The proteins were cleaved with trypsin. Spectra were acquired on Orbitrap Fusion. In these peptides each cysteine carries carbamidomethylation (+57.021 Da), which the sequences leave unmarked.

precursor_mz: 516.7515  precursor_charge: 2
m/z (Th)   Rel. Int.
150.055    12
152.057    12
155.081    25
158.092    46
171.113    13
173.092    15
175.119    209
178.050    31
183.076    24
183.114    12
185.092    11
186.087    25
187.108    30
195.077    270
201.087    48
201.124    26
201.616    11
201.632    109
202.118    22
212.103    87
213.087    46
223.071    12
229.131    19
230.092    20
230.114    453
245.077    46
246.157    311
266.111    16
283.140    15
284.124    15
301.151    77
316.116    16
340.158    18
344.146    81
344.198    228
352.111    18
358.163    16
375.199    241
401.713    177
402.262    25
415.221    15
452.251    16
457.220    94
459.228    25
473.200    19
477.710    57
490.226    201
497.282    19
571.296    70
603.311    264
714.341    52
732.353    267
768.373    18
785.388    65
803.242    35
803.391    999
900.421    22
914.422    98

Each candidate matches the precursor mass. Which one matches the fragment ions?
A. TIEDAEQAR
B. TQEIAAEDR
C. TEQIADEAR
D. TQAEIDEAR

Choose D, TQAEIDEAR.

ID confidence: 0.99
Marked peaks: 158.09: y1-NH3, 173.09: int(AE-CO), 175.12: y1, 183.08: int(AE-H2O), 201.09: int(AE), 202.12: a2, 212.10: b2-H2O, 213.09: b2-NH3, 229.13: y2-NH3, 230.11: b2, 245.08: int(DE), 246.16: y2, 283.14: b3-H2O, 284.12: b3-NH3, 301.15: b3, 316.12: int(DEA), 358.16: y6-NH3 2+, 375.20: y3, 457.22: y8-H2O 2+, 473.20: y4-NH3, 490.23: y4, 603.31: y5, 714.34: y6-H2O, 732.35: y6, 785.39: y7-H2O, 803.39: y7, 914.42: y8-NH3